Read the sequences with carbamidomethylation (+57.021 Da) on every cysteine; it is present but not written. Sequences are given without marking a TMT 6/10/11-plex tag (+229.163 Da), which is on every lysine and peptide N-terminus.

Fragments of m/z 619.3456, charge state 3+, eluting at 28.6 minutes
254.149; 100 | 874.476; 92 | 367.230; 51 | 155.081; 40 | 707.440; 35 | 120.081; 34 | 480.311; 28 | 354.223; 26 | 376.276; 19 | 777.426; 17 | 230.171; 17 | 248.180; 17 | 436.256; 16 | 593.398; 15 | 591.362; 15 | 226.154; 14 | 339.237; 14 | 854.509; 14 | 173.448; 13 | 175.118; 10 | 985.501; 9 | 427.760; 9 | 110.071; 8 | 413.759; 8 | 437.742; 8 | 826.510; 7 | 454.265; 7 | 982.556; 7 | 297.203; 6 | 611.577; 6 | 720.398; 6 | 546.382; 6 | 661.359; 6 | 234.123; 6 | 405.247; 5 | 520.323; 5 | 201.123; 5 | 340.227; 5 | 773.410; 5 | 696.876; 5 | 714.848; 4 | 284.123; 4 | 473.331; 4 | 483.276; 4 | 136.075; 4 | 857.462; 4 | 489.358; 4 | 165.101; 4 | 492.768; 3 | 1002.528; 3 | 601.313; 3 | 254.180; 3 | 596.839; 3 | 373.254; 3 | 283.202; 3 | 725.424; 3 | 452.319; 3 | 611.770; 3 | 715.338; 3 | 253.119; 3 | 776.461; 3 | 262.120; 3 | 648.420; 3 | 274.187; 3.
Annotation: y(1) +R = 175.118 | y(2) +V = 274.187 | y(3) +V = 373.254 | y(4) +F = 520.323 | y(5) +A = 591.362 | y(6) +E = 720.398 | y(7) +G = 777.426 | y(8) +P = 874.476 | y(8)^2+ = 437.742 | y(9) +Q = 1002.528 | b(1) +H = 367.230 | b(2) +I = 480.311 | b(3) +L = 593.398 | b(3)^2+ = 297.203 | b(4) +N = 707.440 | b(4)^2+ = 354.223 | b(5) +F = 854.509 | b(5)^2+ = 427.760 | b(6) +Q = 982.556 | y(8)-17 = 857.462 | y(9)-17 = 985.501 | y(9)-18^2+ = 492.768 | b(6)-17^2+ = 483.276 | a(1) = 339.237 | a(2) = 452.319 | a(5) = 826.510 | int PG = 155.081 | int NF-28 = 234.123 | int NF = 262.120 | int PGE = 284.123 | imm. H = 110.071 | imm. F = 120.081 | intact tag = 230.171
Candidate sequences:
1. HILNFQPGEAFVVR, 0.90
Mods: only the fixed ones
Chemical formula: C84[13C]4H135N22[15N]O21
Calculated monoisotopic mass: 1855.0307 Da
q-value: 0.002
Termini: one end was not made by the enzyme
Order taken from the database: none

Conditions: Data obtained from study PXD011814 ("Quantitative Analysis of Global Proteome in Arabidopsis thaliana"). Sample organism: Arabidopsis thaliana. The proteins underwent trypsin digestion. Precursors were fragmented using HCD; instrument: Q Exactive.